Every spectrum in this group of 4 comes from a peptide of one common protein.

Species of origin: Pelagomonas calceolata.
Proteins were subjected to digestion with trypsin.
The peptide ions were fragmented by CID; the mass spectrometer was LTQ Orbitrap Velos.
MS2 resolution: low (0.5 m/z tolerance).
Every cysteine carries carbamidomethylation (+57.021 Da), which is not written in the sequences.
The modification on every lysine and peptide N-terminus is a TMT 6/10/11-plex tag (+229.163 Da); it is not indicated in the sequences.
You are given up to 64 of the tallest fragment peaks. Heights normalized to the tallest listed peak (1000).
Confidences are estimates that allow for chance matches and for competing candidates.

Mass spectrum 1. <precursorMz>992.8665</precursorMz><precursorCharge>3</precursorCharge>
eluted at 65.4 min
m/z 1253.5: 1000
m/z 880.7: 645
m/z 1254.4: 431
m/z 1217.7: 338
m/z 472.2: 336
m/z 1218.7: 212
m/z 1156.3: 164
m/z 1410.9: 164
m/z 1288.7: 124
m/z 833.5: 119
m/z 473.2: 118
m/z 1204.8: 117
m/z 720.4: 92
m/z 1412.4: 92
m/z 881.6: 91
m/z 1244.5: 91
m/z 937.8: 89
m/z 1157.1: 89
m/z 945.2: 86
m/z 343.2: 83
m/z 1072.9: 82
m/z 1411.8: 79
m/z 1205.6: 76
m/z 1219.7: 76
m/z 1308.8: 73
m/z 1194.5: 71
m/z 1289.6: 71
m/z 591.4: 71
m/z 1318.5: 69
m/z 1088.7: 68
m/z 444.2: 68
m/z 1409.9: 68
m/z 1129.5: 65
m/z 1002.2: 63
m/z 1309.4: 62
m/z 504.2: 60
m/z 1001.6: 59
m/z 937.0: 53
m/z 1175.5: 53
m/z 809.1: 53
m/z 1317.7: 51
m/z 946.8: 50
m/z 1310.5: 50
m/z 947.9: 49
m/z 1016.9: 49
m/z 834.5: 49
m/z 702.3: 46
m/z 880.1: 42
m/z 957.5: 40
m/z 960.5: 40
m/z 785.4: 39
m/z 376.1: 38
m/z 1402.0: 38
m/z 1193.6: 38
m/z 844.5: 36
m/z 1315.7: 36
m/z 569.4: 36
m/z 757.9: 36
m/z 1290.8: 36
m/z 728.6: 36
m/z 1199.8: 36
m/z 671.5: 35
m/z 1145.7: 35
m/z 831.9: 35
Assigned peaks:
y3 591.4
y4 720.4
y5 833.5
y8 1088.7
y9 1217.7
y16(2+) 1001.6
y19(2+) 1156.3
y20(2+) 1204.8
y21(2+) 1253.5
y22(2+) 1317.7
b1 343.2
b2 472.2
b3 569.4
b9 1175.5
b14(2+) 880.7
b15(2+) 945.2
b18(2+) 1072.9
b20(2+) 1193.6
y10-17 1315.7
b7-18 957.5
b2 M+1 473.2
y5 M+1 834.5
Assignment: IEPPPPDEAARELDEAAILEQSK - firm, 99%

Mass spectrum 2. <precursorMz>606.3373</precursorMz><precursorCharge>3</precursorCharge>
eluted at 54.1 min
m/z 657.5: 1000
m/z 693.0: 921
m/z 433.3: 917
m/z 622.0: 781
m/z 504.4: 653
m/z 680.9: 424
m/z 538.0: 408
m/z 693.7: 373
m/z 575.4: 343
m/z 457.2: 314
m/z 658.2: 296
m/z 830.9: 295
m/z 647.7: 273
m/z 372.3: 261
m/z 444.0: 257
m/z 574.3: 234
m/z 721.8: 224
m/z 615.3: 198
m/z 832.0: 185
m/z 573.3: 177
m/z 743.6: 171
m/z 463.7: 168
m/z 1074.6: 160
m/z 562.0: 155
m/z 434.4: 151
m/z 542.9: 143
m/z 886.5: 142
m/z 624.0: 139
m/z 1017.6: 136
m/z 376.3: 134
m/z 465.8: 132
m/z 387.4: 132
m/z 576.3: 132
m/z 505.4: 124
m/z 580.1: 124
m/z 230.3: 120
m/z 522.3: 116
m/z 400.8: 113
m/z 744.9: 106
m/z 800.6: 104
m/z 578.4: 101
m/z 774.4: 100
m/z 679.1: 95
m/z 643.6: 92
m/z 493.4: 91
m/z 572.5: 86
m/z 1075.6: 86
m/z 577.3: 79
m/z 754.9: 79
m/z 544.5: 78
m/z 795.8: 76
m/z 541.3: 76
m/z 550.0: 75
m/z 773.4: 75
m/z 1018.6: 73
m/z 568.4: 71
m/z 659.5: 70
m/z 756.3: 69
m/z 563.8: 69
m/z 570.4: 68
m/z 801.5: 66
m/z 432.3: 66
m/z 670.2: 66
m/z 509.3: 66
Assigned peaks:
y1 376.3
y2 433.3
y3 504.4
y4 575.4
y6 743.6
y6(2+) 372.3
y7 800.6
y7(2+) 400.8
b4 773.4
b4(2+) 387.4
b5 886.5
b5(2+) 444.0
b6 1017.6
b7 1074.6
b7(2+) 538.0
b9(2+) 622.0
b10(2+) 657.5
b11(2+) 693.0
y2 M+1 434.4
y3 M+1 505.4
y4 M+1 576.3
y7 M+1 801.5
b6 M+1 1018.6
b7 M+1 1075.6
Assignment: HCVFLMGPAAAGK - firm, 99%

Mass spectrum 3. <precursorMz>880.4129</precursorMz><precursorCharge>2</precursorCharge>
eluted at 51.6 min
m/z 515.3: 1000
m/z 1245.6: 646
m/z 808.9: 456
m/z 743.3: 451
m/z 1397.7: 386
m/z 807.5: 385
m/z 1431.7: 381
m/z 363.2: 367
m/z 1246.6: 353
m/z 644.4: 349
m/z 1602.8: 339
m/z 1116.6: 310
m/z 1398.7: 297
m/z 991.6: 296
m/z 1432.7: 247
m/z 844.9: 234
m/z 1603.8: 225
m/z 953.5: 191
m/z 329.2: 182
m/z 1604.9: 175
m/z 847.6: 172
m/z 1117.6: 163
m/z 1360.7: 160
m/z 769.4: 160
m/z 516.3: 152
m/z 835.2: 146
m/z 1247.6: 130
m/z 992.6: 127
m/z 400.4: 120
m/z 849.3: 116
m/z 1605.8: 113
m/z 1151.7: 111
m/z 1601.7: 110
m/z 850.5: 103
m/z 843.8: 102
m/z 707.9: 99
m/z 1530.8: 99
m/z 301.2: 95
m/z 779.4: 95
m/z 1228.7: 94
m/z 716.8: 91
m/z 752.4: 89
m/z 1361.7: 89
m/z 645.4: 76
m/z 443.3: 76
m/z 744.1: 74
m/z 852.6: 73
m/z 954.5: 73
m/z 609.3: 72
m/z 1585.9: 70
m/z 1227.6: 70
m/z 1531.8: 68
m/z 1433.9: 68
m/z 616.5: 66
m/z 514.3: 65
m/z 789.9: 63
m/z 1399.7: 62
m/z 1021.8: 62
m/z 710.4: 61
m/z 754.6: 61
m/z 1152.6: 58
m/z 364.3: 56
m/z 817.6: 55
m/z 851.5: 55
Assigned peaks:
y3 363.2
y5 609.3
y6 769.4
y8 953.5
y9 1116.6
y10 1245.6
y11 1360.7
y12 1431.7
b1 329.2
b2 400.4
b3 515.3
b4 644.4
b5 807.5
b7 991.6
b8 1151.7
b10 1397.7
b12 1585.9
y6-17 752.4
y10-18 1227.6
y10-17 1228.7
a1 301.2
a4 616.5
a5 779.4
y3 M+1 364.3
b3 M+1 516.3
b4 M+1 645.4
y8 M+1 954.5
b7 M+1 992.6
y9 M+1 1117.6
b8 M+1 1152.6
y10 M+1 1246.6
y11 M+1 1361.7
b10 M+1 1398.7
y12 M+1 1432.7
Assignment: VADEYALCMDSTR - firm, 99%

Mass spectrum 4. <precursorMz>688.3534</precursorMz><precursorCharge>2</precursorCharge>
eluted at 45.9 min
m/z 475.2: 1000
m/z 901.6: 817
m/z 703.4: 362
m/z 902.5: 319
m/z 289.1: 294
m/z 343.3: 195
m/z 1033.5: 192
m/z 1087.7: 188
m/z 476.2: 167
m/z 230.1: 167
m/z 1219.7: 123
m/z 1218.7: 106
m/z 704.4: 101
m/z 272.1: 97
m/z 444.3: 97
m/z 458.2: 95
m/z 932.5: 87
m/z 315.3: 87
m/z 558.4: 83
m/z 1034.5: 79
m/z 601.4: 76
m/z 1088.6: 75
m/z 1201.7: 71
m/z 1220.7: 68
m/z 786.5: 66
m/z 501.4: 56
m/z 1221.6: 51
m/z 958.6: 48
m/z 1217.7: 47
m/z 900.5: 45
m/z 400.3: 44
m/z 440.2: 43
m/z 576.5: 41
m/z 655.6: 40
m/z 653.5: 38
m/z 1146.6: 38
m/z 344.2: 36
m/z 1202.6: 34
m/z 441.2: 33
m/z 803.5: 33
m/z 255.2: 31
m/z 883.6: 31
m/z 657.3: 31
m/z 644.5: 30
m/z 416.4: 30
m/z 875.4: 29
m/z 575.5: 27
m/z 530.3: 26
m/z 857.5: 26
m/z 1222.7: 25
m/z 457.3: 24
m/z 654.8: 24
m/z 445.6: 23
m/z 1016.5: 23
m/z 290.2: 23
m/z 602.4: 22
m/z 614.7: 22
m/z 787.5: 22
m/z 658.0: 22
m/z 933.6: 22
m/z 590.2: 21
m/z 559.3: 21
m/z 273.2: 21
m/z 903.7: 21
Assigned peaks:
y2 289.1
y4 475.2
y5 590.2
y6 703.4
y8 875.4
y9 932.5
y10 1033.5
b1 343.3
b2 444.3
b3 501.4
b4 558.4
b6 786.5
b7 901.6
b8 958.6
b9 1087.7
b10 1201.7
y2-17 272.1
y3-18 400.3
y4-18 457.3
y4-17 458.2
y8-18 857.5
y10-17 1016.5
b5-18 655.6
b7-18 883.6
a1 315.3
a2 416.4
a4 530.3
y4 M+1 476.2
b4 M+1 559.3
y6 M+1 704.4
b6 M+1 787.5
b7 M+1 902.5
y9 M+1 933.6
y10 M+1 1034.5
b9 M+1 1088.6
b10 M+1 1202.6
Assignment: LTGGDLDGENR - firm, 99%

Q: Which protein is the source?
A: Uncharacterized protein (PECAL_3P12240, A0A8J2X268).